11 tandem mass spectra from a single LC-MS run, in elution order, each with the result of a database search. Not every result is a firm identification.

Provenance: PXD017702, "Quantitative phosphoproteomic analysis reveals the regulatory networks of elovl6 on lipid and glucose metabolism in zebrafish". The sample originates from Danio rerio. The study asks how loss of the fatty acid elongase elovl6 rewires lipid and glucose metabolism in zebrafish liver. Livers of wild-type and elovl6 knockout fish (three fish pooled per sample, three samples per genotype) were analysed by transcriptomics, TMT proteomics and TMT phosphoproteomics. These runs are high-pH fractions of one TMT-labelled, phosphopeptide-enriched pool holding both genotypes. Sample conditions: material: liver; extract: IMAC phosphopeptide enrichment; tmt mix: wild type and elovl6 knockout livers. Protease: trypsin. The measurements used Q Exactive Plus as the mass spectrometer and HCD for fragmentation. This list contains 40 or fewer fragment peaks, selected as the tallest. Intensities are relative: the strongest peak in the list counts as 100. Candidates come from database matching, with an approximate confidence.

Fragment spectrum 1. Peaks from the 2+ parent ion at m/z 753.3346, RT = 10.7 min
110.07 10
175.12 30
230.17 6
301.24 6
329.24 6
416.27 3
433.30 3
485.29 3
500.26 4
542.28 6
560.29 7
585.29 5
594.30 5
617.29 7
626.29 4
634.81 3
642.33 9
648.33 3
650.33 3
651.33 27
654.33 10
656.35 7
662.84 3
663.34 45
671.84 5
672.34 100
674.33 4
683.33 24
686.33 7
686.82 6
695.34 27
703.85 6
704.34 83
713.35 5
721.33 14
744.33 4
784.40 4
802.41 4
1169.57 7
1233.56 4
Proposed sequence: (tmt)-VSSM(ox)T(ph)DNRDR
Est. probability: 65%
Runners-up: (tmt)-VSS(ph)M(ox)TDNRDR (30%)
The doubt is over which residue is modified.
Protein: Eukaryotic translation initiation factor 4 gamma 1a isoform X1 (eif4g1a, A0A8M3B020)
Organism: Danio rerio
Annotated peaks (first sequence): 175.12 (y1+), 230.17 (whole tag), 301.24 (a1+), 329.24 (b1+), 416.27 (b2+), 485.29 (b3-H2O+), 542.28 (y4-H2O+), 560.29 (y4+), 617.29 (b9-H3PO4++), 704.34 (precursor-H3PO4++), 721.33 (precursor-CH4SO++), 744.33 (precursor-H2O++), 1233.56 (b9-H3PO4+)

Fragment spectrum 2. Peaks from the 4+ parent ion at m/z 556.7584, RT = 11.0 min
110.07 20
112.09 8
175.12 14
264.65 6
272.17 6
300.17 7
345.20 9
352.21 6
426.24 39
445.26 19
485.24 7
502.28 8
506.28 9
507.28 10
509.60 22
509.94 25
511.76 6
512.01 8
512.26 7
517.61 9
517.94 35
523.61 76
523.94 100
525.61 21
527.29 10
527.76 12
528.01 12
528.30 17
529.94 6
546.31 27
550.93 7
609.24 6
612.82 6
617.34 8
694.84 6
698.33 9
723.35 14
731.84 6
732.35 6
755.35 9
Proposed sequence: (tmt)-SGATAGGGM(ox)GSRGS(ph)THTPGPR
Est. probability: 40%
Runners-up: (tmt)-SGATAGGGM(ox)GS(ph)RGSTHTPGPR (25%); (tmt)-SGATAGGGM(ox)GSRGST(ph)HTPGPR (20%)
The doubt is over which residue is modified.
Protein: Eukaryotic translation initiation factor 4 gamma 1-like isoform X1 (eif4g1b, A0AC58HE06)
Organism: Danio rerio
Annotated peaks (first sequence): 110.07 (immonium H), 112.09 (immonium R-NH3), 175.12 (y1+), 272.17 (y2+), 426.24 (y4+), 445.26 (b3+), 527.29 (y5+), 528.30 (b4-H2O+), 546.31 (b4+), 617.34 (b5+), 698.33 (y14-H3PO4++), 731.84 (b15-H3PO4++), 732.35 (b15-H3PO4++ isotope), 755.35 (y16-H3PO4++)

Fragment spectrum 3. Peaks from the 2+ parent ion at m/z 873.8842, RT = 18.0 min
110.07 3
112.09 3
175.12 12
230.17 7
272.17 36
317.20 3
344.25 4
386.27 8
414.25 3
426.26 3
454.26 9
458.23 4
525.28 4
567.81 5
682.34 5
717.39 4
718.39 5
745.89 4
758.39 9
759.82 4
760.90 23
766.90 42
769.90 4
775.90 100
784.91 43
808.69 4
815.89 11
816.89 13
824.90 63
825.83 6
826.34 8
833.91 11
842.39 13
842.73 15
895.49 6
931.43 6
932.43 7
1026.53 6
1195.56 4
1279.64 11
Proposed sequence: (tmt)-RGPSGAAS(ph)MPSS(ph)PR
Est. probability: 45%
Runners-up: (tmt)-RGPS(ph)GAASMPSS(ph)PR (40%)
The doubt is over which residue is modified.
Protein: Pleckstrin homology-like domain family B member 2 isoform X1 (phldb2a, A0AC58GN56)
Organism: Danio rerio
Annotated peaks (first sequence): 112.09 (immonium R-NH3), 175.12 (y1+), 230.17 (whole tag), 272.17 (y2+), 386.27 (b1+), 426.26 (b2-NH3+), 525.28 (y5-H3PO4+), 824.90 (precursor-H3PO4++), 895.49 (b8-H3PO4+), 1026.53 (b9-H3PO4+)

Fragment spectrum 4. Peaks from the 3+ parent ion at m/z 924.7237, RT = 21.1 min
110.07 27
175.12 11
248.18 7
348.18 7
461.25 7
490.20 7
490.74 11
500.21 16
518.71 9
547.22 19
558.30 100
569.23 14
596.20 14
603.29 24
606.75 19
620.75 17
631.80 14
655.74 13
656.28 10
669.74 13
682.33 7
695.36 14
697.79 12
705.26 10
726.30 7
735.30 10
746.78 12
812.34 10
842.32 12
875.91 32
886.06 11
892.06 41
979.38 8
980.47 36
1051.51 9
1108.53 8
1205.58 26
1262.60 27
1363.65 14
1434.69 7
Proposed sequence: (ac)-ADRDS(ph)GSEHGGFATGPGAGPMHPGAASR
Est. probability: 70%
Runners-up: (ac)-ADRDSGS(ph)EHGGFATGPGAGPMHPGAASR (30%)
The doubt is over which residue is modified.
Protein: Purine-rich element-binding protein Ab (purab, A0A0R4I9N0)
Organism: Danio rerio
Annotated peaks (first sequence): 110.07 (immonium H), 175.12 (y1+), 348.18 (y7++), 461.25 (y5+), 490.20 (b9-H3PO4++), 490.74 (y10++), 500.21 (b4+), 518.71 (b10-H3PO4++), 547.22 (b11-H3PO4++), 558.30 (y6+), 569.23 (b5-H3PO4+), 596.20 (b11++), 603.29 (y13++), 620.75 (b12-H3PO4++), 631.80 (y14++), 669.74 (b12++), 682.33 (y15++), 695.36 (y7+), 705.26 (b13++), 735.30 (b15-H3PO4++), 746.78 (b14-H2O++), 812.34 (b17-H3PO4++), 842.32 (b8-H3PO4+), 892.06 (precursor-H3PO4+++), 979.38 (b9-H3PO4+), 980.47 (y10+), 1051.51 (y11+), 1108.53 (y12+), 1205.58 (y13+), 1262.60 (y14+), 1363.65 (y15+), 1434.69 (y16+)

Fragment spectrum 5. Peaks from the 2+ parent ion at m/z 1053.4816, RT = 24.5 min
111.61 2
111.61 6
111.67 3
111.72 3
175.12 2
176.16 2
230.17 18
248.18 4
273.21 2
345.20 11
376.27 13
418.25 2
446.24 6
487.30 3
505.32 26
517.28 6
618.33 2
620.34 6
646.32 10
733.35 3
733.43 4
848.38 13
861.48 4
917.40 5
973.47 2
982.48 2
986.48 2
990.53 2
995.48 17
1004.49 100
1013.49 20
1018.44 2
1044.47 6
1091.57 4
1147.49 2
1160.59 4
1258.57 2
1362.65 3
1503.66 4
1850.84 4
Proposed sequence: (tmt)-DTAESDS(ph)TEQLDEK(tmt)
Est. probability: 98%
Runners-up: none in contention
PTMs: a TMT 6/10/11-plex tag on the N-terminus, phosphorylation on S7 and a TMT 6/10/11-plex tag on K14
Error: +1.5 ppm
Bond coverage: 13 of 13
Protein: CTAGE family member 5 precursor (mia2, A0AB13AB75)
Organism: Danio rerio
Annotated peaks: 230.17 (whole tag), 345.20 (b1+), 376.27 (y1+), 418.25 (a2+), 446.24 (b2+), 487.30 (y2-H2O+), 505.32 (y2+), 517.28 (b3+), 618.33 (a4+), 620.34 (y3+), 646.32 (b4+), 733.35 (b5+), 733.43 (y4+), 848.38 (b6+), 861.48 (y5+), 917.40 (b7-H3PO4+), 990.53 (y6+), 1004.49 (precursor-H3PO4++), 1018.44 (b8-H3PO4+), 1044.47 (precursor-H2O++), 1091.57 (y7+), 1147.49 (b9-H3PO4+), 1160.59 (y8-H3PO4+), 1258.57 (y8+), 1362.65 (y10-H3PO4+), 1503.66 (b12-H3PO4+)

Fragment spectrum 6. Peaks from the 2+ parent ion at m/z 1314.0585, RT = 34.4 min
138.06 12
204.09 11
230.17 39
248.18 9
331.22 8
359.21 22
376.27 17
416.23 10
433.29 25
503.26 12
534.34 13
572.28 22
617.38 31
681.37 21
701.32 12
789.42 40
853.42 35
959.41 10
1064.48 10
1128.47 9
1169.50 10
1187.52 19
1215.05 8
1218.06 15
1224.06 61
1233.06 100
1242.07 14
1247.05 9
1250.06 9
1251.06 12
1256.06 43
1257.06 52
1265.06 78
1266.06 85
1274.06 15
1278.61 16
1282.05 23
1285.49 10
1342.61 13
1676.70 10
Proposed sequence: (tmt)-EGSS(ph)EEELDTLC(cam)DGDM(ox)TGK(tmt)
Est. probability: 98%
Runners-up: none in contention
PTMs: a TMT 6/10/11-plex tag on the N-terminus, phosphorylation on S4, carbamidomethylation on C12, oxidation on M16 and a TMT 6/10/11-plex tag on K19
Error: -1.7 ppm
Bond coverage: 10 of 18
Protein: Serpin peptidase inhibitor, clade F (Alpha-2 antiplasmin, pigment epithelium derived factor), member 2b precursor (serpinf2b, A1A5Y8)
Organism: Danio rerio
Annotated peaks: 331.22 (a1+), 359.21 (b1+), 376.27 (y1+), 416.23 (b2+), 433.29 (y2+), 503.26 (b3+), 534.34 (y3+), 572.28 (b4-H3PO4+), 617.38 (y4-CH4SO+), 681.37 (y4+), 701.32 (b5-H3PO4+), 789.42 (y6-CH4SO+), 853.42 (y6+), 959.41 (b7-H3PO4+), 1064.48 (y8-CH4SO+), 1128.47 (y8+), 1187.52 (b9-H3PO4+), 1265.06 (precursor-H3PO4++), 1278.61 (y10-CH4SO+), 1282.05 (precursor-CH4SO++), 1285.49 (b9+), 1342.61 (y10+), 1676.70 (b13-H3PO4+)

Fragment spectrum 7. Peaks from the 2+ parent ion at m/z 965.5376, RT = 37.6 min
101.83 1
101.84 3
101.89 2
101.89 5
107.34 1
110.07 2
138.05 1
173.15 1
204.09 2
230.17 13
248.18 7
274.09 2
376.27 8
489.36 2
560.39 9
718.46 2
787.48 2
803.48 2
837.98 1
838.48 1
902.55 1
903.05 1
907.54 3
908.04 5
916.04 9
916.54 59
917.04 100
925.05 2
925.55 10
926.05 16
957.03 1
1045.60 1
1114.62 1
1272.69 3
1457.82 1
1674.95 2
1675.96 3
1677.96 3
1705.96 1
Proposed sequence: (tmt)-MK(tmt)S(ph)LEQDALK(tmt)
Est. probability: 99%
Runners-up: none in contention
PTMs: a TMT 6/10/11-plex tag on the N-terminus, a TMT 6/10/11-plex tag on K2, phosphorylation on S3 and a TMT 6/10/11-plex tag on K10
Error: -0.4 ppm
Bond coverage: 6 of 9
Protein: Protein scribble homolog (scrib, Q4H4B6)
Organism: Danio rerio
Annotated peaks: 230.17 (whole tag), 376.27 (y1+), 489.36 (y2+), 560.39 (y3+), 718.46 (b2+), 787.48 (b3-H3PO4+), 803.48 (y5+), 916.54 (precursor-H3PO4++), 917.04 (precursor-H3PO4++ isotope), 1045.60 (y7+), 1114.62 (y8-H3PO4+), 1272.69 (b7-H3PO4+)

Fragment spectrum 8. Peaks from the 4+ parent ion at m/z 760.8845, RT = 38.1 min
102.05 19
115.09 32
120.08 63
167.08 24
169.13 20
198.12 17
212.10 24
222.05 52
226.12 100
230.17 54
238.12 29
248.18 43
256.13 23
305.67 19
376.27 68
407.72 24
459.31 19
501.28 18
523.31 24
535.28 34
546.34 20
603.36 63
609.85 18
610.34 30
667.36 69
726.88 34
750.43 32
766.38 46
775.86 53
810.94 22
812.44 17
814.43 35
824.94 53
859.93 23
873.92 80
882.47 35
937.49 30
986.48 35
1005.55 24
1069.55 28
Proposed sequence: (tmt)-TTS(ph)FAESC(cam)K(tmt)PVPQPSAFGSM(ox)K(tmt)
Est. probability: 40%
Runners-up: (tmt)-T(ph)TSFAESC(cam)K(tmt)PVPQPSAFGSM(ox)K(tmt) (25%); (tmt)-TT(ph)SFAESC(cam)K(tmt)PVPQPSAFGSM(ox)K(tmt) (20%); (tmt)-TTSFAES(ph)C(cam)K(tmt)PVPQPSAFGSM(ox)K(tmt) (5%)
The doubt is over which residue is modified.
Protein: Glycogen synthase kinase-3 beta (gsk3ba, A0A8M3AVR7)
Organism: Danio rerio
Annotated peaks (first sequence): 102.05 (immonium E), 120.08 (immonium F), 198.12 (PQ-CO internal), 226.12 (PQ internal), 230.17 (whole tag), 238.12 (PSA-H2O internal), 256.13 (PSA internal), 305.67 (y3++), 376.27 (y1+), 407.72 (y5++), 459.31 (y2-CH4SO+), 501.28 (b3-H3PO4+), 523.31 (y2+), 535.28 (y8++), 546.34 (y3-CH4SO+), 603.36 (y4-CH4SO+), 610.34 (y3+), 667.36 (y4+), 726.88 (b9-H3PO4++), 750.43 (y5-CH4SO+), 775.86 (b9++), 814.43 (y5+), 824.94 (b11-H3PO4++), 873.92 (b11++), 937.49 (b13-H3PO4++), 986.48 (b13++), 1005.55 (y8-CH4SO+), 1069.55 (y8+)

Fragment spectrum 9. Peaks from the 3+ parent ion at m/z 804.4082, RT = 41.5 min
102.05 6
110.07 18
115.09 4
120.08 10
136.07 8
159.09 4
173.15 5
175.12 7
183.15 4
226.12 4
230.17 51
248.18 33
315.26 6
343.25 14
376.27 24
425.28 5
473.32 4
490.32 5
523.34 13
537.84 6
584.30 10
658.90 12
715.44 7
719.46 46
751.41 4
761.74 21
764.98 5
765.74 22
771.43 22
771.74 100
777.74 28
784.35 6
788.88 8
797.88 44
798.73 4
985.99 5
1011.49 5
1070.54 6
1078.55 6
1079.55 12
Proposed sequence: (tmt)-LFSSSMERPSSSS(ph)PVFK(tmt)
Est. probability: 85%
Runners-up: (tmt)-LFSSSMERPSSS(ph)SPVFK(tmt) (5%)
The doubt is over which residue is modified.
PTMs: a TMT 6/10/11-plex tag on the N-terminus, phosphorylation on S13 and a TMT 6/10/11-plex tag on K17
Error: +0.8 ppm
Bond coverage: 8 of 16
Protein: Zinc finger protein 638 isoform X1 (znf638, A0AC58G3M4)
Organism: Danio rerio
Annotated peaks (first sequence): 102.05 (immonium E), 120.08 (immonium F), 230.17 (whole tag), 315.26 (a1+), 343.25 (b1+), 376.27 (y1+), 490.32 (b2+), 523.34 (y2+), 584.30 (b8++), 719.46 (y4+), 751.41 (b5+), 771.74 (precursor-H3PO4+++), 797.88 (b13-H3PO4++), 798.73 (precursor-NH3+++), 985.99 (y16-H3PO4++), 1011.49 (b7+)

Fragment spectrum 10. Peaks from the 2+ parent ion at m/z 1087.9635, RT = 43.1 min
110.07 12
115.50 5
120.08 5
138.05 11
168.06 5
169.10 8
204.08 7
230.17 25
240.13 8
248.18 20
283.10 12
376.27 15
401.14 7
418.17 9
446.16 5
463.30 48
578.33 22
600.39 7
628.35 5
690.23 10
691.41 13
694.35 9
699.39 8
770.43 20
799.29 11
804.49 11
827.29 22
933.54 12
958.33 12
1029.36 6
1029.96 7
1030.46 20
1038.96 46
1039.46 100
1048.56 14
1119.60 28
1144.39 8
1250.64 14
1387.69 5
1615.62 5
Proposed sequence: (ac)-S(ph)NGYEDHMADELIDSK(tmt)
Est. probability: 99%
Runners-up: none in contention
PTMs: acetylation on the N-terminus, phosphorylation on S1 and a TMT 6/10/11-plex tag on K16
Error: +2.1 ppm
Bond coverage: 10 of 15
Protein: ELAV-like protein 1a isoform X1 (elavl1a, A0AC58GEJ1)
Organism: Danio rerio
Annotated peaks: 110.07 (immonium H), 230.17 (whole tag), 283.10 (b3-H3PO4+), 376.27 (y1+), 446.16 (b4-H3PO4+), 463.30 (y2+), 578.33 (y3+), 690.23 (b6-H3PO4+), 691.41 (y4+), 694.35 (y10++), 799.29 (b13++), 804.49 (y5+), 827.29 (b7-H3PO4+), 933.54 (y6+), 958.33 (b8-H3PO4+), 1029.36 (b9-H3PO4+), 1038.96 (precursor-H3PO4++), 1039.46 (precursor-H3PO4++ isotope), 1048.56 (y7+), 1119.60 (y8+), 1144.39 (b10-H3PO4+), 1250.64 (y9+), 1387.69 (y10+)

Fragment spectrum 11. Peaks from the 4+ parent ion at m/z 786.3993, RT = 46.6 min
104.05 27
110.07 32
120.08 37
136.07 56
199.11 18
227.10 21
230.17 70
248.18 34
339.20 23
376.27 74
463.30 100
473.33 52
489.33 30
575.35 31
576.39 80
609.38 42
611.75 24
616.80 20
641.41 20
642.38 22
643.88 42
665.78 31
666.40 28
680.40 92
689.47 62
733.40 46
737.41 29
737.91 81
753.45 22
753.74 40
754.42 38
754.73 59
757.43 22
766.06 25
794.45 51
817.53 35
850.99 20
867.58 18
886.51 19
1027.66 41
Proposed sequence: (tmt)-NNSY(ph)TSYTMAIIGMHGDFK(tmt)PK(tmt)
Est. probability: 50%
Runners-up: (tmt)-NNS(ph)YTSYTMAIIGMHGDFK(tmt)PK(tmt) (15%); (tmt)-NNSYTSY(ph)TMAIIGMHGDFK(tmt)PK(tmt) (10%); (tmt)-NNSYT(ph)SYTMAIIGMHGDFK(tmt)PK(tmt) (5%)
The doubt is over which residue is modified.
Protein: Sodium-dependent phosphate transporter 1-B (slc20a1b, Q6PFM1)
Organism: Danio rerio
Annotated peaks (first sequence): 104.05 (immonium M), 110.07 (immonium H), 120.08 (immonium F), 136.07 (immonium Y), 230.17 (whole tag), 376.27 (y1+), 473.33 (y2+), 489.33 (y4++), 575.35 (y6++), 643.88 (y7++), 737.91 (y9++), 794.45 (y10++), 850.99 (y11++), 886.51 (y12++)